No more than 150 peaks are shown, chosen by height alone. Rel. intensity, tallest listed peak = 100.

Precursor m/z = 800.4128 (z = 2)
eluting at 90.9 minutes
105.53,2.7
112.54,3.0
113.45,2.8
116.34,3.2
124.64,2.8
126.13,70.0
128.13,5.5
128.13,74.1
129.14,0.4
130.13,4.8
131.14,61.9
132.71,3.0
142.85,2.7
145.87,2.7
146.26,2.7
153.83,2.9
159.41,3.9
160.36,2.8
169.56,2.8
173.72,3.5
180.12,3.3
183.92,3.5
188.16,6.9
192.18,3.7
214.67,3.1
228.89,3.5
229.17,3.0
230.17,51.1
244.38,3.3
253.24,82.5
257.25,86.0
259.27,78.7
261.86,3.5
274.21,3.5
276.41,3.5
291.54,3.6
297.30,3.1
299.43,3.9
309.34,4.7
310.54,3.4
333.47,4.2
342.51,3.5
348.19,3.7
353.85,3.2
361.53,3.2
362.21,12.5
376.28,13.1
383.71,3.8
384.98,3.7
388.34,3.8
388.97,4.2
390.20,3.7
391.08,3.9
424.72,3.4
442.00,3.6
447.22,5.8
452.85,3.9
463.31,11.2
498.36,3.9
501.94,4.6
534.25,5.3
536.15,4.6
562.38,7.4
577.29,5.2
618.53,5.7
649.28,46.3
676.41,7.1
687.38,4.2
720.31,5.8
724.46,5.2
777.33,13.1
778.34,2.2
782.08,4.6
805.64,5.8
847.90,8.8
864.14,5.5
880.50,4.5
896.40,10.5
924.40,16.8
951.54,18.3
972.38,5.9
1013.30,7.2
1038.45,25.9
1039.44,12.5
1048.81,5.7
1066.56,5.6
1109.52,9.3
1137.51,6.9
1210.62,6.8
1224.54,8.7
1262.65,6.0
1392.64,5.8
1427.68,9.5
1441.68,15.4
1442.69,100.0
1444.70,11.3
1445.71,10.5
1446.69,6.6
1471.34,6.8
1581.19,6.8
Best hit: (tmt)-C(cam)GSDAGFNVSK(tmt), 0.99
Modifications: a TMT 6/10/11-plex tag on the N-terminus, carbamidomethylation on C1 and a TMT 6/10/11-plex tag on K11; Calculated monoisotopic mass: 1598.8128 Da; Mass error: -1.1 ppm; Explained intensity: 44%; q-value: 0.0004; Protein: Uncharacterized protein (MGAL_10B009236, A0A8B6CCQ9); Residues: 73-83; Observed mass: 1598.811 Da; Residues the ladder does not order: none
Peak assignments:
- 376.28: y1
- 463.31: y2
- 562.38: y3
- 676.41: y4
- 880.50: y6
- 951.54: y7
- 1066.56: y8
- 1210.62: y10
- 390.20: b1
- 447.22: b2
- 534.25: b3
- 649.28: b4
- 720.31: b5
- 777.33: b6
- 924.40: b7
- 1038.45: b8
- 1137.51: b9
- 1224.54: b10
- 362.21: a1
- 896.40: a7
- 1109.52: a9
- 230.17: cleaved tag
- 126.13: reporter
- 128.13: reporter
- 128.13: reporter
- 129.14: reporter
- 130.13: reporter
- 131.14: reporter
- 778.34: b6 iso1

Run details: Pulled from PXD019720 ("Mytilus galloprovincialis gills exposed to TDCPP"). Species: Mytilus galloprovincialis. Sample conditions: run type: fraction series; material: gills; mixed conditions: control, solvent control (acetone) and TDCPP 10 µg/L at 7 and 28 days; extract: high pH reversed-phase peptide fraction; fraction: fraction 5. Proteins were cut into peptides with trypsin. Instrument used: LTQ Orbitrap Elite.